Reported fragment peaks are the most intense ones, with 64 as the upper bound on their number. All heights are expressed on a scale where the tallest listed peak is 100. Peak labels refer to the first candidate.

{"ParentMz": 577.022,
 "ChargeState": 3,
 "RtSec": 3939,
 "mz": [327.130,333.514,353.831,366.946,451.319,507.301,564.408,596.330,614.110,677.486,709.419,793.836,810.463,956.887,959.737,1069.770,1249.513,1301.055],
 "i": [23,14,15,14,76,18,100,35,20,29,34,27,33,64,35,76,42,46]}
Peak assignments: 451.319: y1 +K[TMTpro] | 564.408: y2 +L | 677.486: y3 +L | 596.330: b3 +[TMTpro]-FGS | 709.419: b4 +I | 810.463: b5 +T
Best candidate: [TMTpro]-FGSITNQLLK[TMTpro] - 99%
Formula: C67[13C]14H135N15[15N]4O21; Calculated mass: 1728.0431 Da; Share of listed intensity explained: 44%; Backbone bonds with an ion: 6 of 9; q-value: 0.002; From protein: Nesprin-1 (SYNE1, Q8NF91); Residues: 7190-7199; Species: Homo sapiens; Measured neutral mass: 1728.044 Da; Order not shown by the fragments: F1-S3, N6-Q7

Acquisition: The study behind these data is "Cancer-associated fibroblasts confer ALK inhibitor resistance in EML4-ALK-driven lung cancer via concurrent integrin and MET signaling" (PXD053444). Organism(s): Homo sapiens. The sample: run type: fraction series; extract: whole proteome (no phospho-enrichment); tmt channels: vehicle (DMSO) or ALK inhibitor (AL1), monoculture or coculture with fibroblasts, 4 replicates each; fraction: 05. Digestion: trypsin. Instrument: Q Exactive.